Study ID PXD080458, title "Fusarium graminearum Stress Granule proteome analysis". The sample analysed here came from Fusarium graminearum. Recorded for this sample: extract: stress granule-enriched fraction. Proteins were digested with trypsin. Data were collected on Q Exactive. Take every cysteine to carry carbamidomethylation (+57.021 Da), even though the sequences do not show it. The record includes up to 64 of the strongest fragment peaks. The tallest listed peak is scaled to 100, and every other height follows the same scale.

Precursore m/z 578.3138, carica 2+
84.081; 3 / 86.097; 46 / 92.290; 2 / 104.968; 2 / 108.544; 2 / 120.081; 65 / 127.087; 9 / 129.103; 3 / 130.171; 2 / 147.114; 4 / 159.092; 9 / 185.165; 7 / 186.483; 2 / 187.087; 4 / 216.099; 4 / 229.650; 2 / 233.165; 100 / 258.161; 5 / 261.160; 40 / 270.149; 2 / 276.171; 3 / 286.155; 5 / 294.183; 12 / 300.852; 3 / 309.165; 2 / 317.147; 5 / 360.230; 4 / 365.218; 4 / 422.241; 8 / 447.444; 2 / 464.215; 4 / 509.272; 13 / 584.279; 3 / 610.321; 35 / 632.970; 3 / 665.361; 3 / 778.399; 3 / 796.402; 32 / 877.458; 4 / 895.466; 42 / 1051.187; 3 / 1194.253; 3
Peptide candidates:
1. FIVWTSGAFK (near certain, 99%)
PTMs: none; Elemental formula: C58H82N12O13; Mass error: +0.5 ppm; Bonds covered: 8 of 9; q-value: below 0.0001; Precursor neutral mass: 1154.613 Da; Order taken from the database: F1-I2
Peak labels: 147.114 (y1), 294.183 (y2), 365.218 (y3), 422.241 (y4), 509.272 (y5), 610.321 (y6), 796.402 (y7), 895.466 (y8), 261.160 (b2), 360.230 (b3), 129.103 (y1-H2O), 276.171 (y2-H2O), 778.399 (y7-H2O), 877.458 (y8-H2O), 233.165 (a2), 216.099 (internal SGA), 258.161 (internal VW-CO), 286.155 (internal VW), 317.147 (internal TSGA), 84.081 (imm(K-NH3)), 86.097 (imm(L/I)), 120.081 (imm(F)), 159.092 (imm(W))